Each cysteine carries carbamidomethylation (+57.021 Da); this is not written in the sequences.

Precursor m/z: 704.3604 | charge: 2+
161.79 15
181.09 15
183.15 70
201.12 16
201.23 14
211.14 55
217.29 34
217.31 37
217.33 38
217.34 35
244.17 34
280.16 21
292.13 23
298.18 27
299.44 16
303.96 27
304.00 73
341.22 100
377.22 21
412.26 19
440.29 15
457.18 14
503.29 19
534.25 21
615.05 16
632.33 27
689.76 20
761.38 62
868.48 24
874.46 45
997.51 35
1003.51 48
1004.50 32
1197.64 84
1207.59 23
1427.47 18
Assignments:
ion	m/z
b2	201.12
int. SGF	292.13
y4	503.29
b5	534.25
y5	632.33
y6	761.38
y7	874.46
y8	1003.51
y10	1207.59
Rank 1: LSGFEIEESIQR (prob. 99%)
Modifications: none | Chemical formula: C61H98N16O22 | Calculated monoisotopic mass: 1406.7042 Da | Intensity explained: 24% | Protein: Annexin (anxa5b, Q803A1) | Protein positions: 212-223 | Order not fixed by the main ion series: L1-S2, G3-F4, S9-R12

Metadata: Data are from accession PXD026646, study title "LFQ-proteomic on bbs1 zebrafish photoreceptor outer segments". The analysed material came from Danio rerio. Recorded for this sample: material: photoreceptor outer segments (retina); genotype: bbs1 knockout; time: adult, 5 months; extract: sucrose gradient enriched outer segments. Enzyme: trypsin. Fragmentation: HCD; instrument: Q Exactive HF.